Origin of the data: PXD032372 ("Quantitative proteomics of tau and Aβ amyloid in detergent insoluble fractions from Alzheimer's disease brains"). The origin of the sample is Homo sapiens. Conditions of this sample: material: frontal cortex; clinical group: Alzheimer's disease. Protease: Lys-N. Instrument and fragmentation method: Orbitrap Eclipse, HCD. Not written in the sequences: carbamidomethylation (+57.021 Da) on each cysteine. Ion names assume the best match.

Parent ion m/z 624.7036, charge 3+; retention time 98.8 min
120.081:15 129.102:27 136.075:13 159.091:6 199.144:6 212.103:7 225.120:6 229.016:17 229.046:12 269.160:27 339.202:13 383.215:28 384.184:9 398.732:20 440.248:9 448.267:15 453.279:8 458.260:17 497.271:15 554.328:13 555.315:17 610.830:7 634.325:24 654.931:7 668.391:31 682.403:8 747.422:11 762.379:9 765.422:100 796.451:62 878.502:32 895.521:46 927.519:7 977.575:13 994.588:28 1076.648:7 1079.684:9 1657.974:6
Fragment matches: 765.422 = y7; 796.451 = b7; 895.521 = b8; 878.502 = y8; 668.391 = b6; 383.215 = y7++; 994.588 = b9; 269.160 = y2; 634.325 = PNTALH internal; 398.732 = b7++; 458.260 = b4; 555.315 = b5; 497.271 = PNTAL internal; 448.267 = b8++; 339.202 = b3-H2O; 977.575 = y9; 554.328 = y5; 747.422 = y7-H2O; 440.248 = b4-H2O; 384.184 = PNTA internal; 453.279 = y4; 1076.648 = y10; 212.103 = PN internal; 199.144 = VV internal
Top candidate: KDITPLQVVLPNTALHL
Certainty: firm
Modifications: none
Calculated mass: 1871.0880 Da
Precursor error: +0.5 ppm
Intensity explained: 79%
Bonds covered: 10 of 16